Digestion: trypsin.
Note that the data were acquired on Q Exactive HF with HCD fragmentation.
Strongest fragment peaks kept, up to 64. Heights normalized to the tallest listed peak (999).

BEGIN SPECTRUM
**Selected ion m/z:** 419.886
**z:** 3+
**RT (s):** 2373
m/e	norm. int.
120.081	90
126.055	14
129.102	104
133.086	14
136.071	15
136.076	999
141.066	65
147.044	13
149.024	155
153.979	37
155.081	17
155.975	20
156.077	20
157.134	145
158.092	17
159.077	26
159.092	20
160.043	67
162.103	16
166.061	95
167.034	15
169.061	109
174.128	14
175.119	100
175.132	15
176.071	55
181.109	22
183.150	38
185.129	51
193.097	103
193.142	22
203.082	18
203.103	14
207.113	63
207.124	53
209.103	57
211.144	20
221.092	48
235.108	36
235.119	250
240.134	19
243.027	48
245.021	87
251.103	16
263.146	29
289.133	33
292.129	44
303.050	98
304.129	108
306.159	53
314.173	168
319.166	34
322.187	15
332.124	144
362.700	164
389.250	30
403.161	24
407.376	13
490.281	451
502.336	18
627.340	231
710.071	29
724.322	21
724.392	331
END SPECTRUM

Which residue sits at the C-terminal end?
Arginine (R).

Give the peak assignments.
ion	m/z
y(1) +R	175.119
y(2) +M	306.159
y(4) +AI	490.281
y(5) +H	627.340
y(5)^2	314.173
y(6) +P	724.392
y(6)^2	362.700
y(1)-NH3	158.092
y(2)-NH3	289.133
b(2)-H2O	169.061
b(3)-H2O	332.124
b(4)-H2O	403.161
a(2)	159.077
internal-AL-CO	157.134
internal-HA-CO	181.109
internal-LP-CO	183.150
internal-AL	185.129
internal-GY-CO	193.097
internal-YA-CO	207.113
internal-PH-CO	207.124
internal-HA	209.103
internal-LP	211.144
internal-GY	221.092
internal-YA	235.108
internal-PH	235.119
internal-GYA	292.129
internal-HAI	322.187
Imm-Y	136.076

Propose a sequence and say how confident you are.
EGYALPHAIMR (firm)

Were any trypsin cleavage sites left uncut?
No missed sites.

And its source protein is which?
Actin, alpha skeletal muscle (ACTA1, P68133), residues 169 to 179; the same sequence is also encoded elsewhere (other genes: 3).

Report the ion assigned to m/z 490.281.
m/z 490.281 represents y(4), namely the last 4 residues (AIMR), charge 1+.

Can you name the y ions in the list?
y1, y2, y4, y5 and y6.